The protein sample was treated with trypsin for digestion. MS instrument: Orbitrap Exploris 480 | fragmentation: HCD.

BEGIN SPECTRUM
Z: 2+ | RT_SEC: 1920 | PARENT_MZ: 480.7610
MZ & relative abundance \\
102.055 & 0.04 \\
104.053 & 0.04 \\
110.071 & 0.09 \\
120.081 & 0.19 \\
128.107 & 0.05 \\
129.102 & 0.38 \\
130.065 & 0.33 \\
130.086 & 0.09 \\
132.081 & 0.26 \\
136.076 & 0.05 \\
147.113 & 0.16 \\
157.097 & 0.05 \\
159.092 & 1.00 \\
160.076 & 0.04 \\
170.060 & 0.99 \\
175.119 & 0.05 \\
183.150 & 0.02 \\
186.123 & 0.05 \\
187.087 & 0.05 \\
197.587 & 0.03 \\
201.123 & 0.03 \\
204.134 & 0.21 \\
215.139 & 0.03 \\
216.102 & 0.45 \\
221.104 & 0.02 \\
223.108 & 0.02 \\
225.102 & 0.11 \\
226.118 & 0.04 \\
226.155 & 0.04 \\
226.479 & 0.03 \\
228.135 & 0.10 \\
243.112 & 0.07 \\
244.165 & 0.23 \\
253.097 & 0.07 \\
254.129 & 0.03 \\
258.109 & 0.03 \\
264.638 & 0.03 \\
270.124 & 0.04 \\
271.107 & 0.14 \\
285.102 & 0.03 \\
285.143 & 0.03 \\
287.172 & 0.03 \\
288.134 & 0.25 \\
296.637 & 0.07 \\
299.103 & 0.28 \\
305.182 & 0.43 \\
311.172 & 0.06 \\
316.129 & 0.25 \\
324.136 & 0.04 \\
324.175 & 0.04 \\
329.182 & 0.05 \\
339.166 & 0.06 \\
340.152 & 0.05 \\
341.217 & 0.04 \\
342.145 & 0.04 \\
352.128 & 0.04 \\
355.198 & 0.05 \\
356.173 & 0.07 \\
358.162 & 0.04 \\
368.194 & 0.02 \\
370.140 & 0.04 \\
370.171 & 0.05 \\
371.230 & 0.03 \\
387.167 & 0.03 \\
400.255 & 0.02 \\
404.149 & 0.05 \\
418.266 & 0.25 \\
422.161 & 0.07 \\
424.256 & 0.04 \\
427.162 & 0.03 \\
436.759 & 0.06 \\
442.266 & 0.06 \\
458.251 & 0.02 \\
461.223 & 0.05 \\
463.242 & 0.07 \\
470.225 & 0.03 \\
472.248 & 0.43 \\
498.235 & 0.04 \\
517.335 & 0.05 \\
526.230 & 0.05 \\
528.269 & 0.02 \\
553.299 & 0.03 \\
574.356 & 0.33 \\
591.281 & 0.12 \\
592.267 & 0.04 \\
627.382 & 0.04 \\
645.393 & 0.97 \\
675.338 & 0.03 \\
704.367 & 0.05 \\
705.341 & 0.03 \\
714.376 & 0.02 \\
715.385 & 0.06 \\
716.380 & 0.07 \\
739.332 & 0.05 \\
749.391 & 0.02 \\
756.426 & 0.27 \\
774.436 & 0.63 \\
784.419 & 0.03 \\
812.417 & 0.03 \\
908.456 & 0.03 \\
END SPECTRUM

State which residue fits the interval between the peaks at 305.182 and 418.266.
The observed gap, 113.084, agrees with the residue mass of leucine or isoleucine (L/I), 113.084.

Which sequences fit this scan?
* WEAGVLTGK, 99%

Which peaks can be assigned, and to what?
102.055	E immonium
129.102	y1-H2O
130.086	y1-NH3
147.113	y1
157.097	int GV
159.092	W immonium
186.123	y2-H2O
201.123	y4-NH3^2
204.134	y2
215.139	int LT
228.135	int AGV
258.109	int EAG
287.172	y3-H2O
288.134	a2
305.182	y3
316.129	b2
341.217	int AGVL
371.230	int GVLT
387.167	b3
400.255	y4-H2O
418.266	y4
472.248	precursor-NH3^2
517.335	y5
574.356	y6
627.382	y7-H2O
645.393	y7
756.426	y8-H2O
774.436	y8

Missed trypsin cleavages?
None were missed.

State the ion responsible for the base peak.
Peak m/z 159.092 -> W immonium: the immonium ion of tryptophan.

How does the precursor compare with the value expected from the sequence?
The calculated value is m/z 480.7611, and the resulting error is -0.2 ppm.